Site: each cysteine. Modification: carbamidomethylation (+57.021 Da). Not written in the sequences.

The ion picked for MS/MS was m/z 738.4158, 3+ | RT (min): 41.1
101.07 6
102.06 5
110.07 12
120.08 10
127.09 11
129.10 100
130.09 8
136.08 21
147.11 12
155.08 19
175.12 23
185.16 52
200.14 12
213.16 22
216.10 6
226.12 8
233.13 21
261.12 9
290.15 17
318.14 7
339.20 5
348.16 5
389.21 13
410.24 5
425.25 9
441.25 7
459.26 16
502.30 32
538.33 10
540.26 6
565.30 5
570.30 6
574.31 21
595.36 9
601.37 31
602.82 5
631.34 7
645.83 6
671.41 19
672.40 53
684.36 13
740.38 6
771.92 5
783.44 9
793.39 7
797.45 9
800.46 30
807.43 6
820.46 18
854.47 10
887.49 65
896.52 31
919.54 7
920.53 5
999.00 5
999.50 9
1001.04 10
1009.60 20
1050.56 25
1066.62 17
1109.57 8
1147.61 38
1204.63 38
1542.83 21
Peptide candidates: {"VISTAKAPGAIGPYSQAVLVDR": 0.99}
PTMs: none
Molecular formula: C99H165N27O30
Theoretical neutral mass: 2212.2216 Da
Backbone bonds with an ion: 15 of 21
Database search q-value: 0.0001
Stretches of unproven order: V1-I2, S3-K6, P8-A10
Fragment ions: y1+ 175.12 | y2+ 290.15 | y3+ 389.21 | y4+ 502.30 | y5+ 601.37 | y6+ 672.40 | y7+ 800.46 | y8+ 887.49 | y9+ 1050.56 | y10+ 1147.61 | y10++ 574.31 | y11+ 1204.63 | y11++ 602.82 | y15+ 1542.83 | y15++ 771.92 | y16++ 807.43 | y20++ 1001.04 | b2+ 213.16 | b7+ 671.41 | b10+ 896.52 | b11+ 1009.60 | b12+ 1066.62 | y7-NH3+ 783.44 | y10-H2O++ 565.30 | a2+ 185.16 | internal-PG-CO 127.09 | internal-PG 155.08 | internal-AK 200.14 | internal-SQ 216.10 | internal-APG 226.12 | internal-PY-CO 233.13 | internal-PY 261.12 | internal-GPY 318.14 | internal-PGAI 339.20 | internal-PYS 348.16 | imm Q 101.07 | imm Y 136.08

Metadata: Organism(s): Homo sapiens. The protease here was trypsin. Acquisition: HCD on Q Exactive.